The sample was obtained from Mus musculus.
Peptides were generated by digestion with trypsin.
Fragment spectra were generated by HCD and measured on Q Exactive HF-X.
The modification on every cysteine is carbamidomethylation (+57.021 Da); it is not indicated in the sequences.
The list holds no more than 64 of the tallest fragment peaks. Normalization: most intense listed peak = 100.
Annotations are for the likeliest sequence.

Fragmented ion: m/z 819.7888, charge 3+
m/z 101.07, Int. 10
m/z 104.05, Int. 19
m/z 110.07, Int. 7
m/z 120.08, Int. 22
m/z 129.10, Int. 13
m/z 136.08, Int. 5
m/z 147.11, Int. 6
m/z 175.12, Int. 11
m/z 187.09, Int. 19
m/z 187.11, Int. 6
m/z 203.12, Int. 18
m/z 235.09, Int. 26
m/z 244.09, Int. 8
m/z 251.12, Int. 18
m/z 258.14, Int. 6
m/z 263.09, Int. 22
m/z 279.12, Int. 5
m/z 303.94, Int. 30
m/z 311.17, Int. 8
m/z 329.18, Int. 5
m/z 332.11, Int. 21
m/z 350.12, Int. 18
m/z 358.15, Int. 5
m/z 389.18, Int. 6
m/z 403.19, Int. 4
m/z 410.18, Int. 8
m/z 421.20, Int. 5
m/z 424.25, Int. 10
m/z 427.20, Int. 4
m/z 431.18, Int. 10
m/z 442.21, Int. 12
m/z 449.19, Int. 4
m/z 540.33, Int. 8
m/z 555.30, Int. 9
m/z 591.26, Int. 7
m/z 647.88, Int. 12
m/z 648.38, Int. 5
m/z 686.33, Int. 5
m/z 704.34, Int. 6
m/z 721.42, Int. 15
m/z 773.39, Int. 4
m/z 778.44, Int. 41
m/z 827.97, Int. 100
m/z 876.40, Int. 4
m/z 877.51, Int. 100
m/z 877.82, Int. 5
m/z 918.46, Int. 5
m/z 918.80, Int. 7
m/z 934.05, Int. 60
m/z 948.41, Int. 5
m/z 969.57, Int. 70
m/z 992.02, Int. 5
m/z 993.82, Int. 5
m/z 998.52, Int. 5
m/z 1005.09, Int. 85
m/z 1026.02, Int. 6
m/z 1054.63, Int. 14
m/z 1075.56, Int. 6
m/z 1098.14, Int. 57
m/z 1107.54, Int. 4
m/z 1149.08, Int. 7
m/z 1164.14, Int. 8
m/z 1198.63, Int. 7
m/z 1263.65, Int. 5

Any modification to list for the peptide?
The answer is no.

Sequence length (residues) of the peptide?
It has 23 residues.

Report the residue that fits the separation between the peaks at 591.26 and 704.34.
Taking the difference yields 113.08, in agreement with leucine or isoleucine (L/I), residue mass 113.08.

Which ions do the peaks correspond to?
827.97 y15++
877.51 y16++
1005.09 y19++
969.57 y18++
934.05 y17++
1098.14 y21++
778.44 y14++
235.09 a2
120.08 imm(F)
263.09 b2
332.11 b3-H2O
104.05 imm(M)
350.12 b3
721.42 y13++
1054.63 y20++
647.88 y12++
175.12 y1
431.18 b4-H2O
101.07 imm(Q)
540.33 y10++
591.26 b6
187.11 int. SV
258.14 int. SVA
704.34 b7
389.18 int. MSVA
686.33 b7-H2O
998.52 b10-H2O
421.20 a4
449.19 b4

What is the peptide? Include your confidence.
MMSVAALVVNFSQPIAGRPSLLR - 99%

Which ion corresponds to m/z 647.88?
What appears at m/z 647.88 is y12++, namely the last 12 residues (SQPIAGRPSLLR), charge 2+.